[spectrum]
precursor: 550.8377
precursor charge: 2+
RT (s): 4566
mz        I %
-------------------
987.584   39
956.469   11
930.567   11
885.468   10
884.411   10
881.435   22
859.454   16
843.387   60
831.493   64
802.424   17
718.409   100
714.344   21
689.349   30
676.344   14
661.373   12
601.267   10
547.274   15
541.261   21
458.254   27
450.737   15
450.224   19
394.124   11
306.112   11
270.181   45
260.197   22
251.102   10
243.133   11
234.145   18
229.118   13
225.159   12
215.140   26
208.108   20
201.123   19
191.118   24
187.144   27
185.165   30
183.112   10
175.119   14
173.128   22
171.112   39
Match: IGVIGTQATIK
Confidence: 99%
Mods: none
Molecular formula: C49H89N13O15
Calculated mass: 1099.6601 Da
Error: +0.7 ppm
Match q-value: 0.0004
Source protein: Glutamate racemase (murI, O66662)
Taxon: Aquifex aeolicus
Identified fragments: y2 260.197, y7 718.409, y8 831.493, y9 930.567, y10 987.584, b2 171.112, b3 270.181

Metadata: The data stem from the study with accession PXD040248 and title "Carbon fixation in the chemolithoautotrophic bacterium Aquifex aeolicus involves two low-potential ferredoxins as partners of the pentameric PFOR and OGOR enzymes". Sampled organism(s): Aquifex aeolicus. Sample conditions: strain: VF5; material: cells; medium: SME mineral medium with thiosulfate under H2/CO2; time: late exponential phase; extract: total protein extract (5% SDS), S-Trap digestion. Protease used: trypsin. Peptides were fragmented with HCD and the spectra were recorded on Q Exactive.